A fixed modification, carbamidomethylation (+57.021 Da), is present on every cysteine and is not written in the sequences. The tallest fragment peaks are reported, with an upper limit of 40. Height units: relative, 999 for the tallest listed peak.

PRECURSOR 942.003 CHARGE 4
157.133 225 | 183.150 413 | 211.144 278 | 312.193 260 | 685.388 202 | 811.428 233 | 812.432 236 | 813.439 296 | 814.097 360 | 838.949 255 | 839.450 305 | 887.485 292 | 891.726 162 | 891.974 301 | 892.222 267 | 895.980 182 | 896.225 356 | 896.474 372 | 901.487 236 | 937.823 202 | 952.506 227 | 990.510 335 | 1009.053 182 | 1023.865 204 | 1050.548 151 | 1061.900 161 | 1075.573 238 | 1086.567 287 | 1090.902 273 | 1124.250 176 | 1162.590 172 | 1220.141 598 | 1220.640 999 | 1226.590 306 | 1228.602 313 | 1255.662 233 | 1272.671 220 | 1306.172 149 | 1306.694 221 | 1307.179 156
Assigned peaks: y9 (901.487), y11 +NA (1086.567), y13 +SV (1272.671), y17(2+) (838.949), y20(2+) +GGL (952.506), y21(2+) +L (1009.053), y25(2+) (1220.141), y26(2+) +A (1255.662), y27(2+) +T (1306.172), y32(3+) (1023.865), y35(3+) +TSL (1124.250), y37(4+) +PL (895.980), a2 (157.133), internal-PLT (312.193), y17(2+) M+1 (839.450), y37(4+) M+1 (896.225), y37(4+) M+2 (896.474), y25(2+) M+1 (1220.640)
Best match: ALPLTSLTSAAQTAPGHMLGGLPLGHSVNAGSGINNALR
P(correct): 0.90
PTMs: none; Chemical formula: C162H270N50O51S; Calculated mass: 3763.9792 Da; Cleavages seen: 12 of 38; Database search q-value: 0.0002

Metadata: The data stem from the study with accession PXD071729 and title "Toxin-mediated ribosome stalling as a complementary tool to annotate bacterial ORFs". The sample analysed here came from Mycobacterium tuberculosis H37Rv. Proteins were cut into peptides with trypsin. Tandem mass spectra were obtained on Orbitrap Eclipse.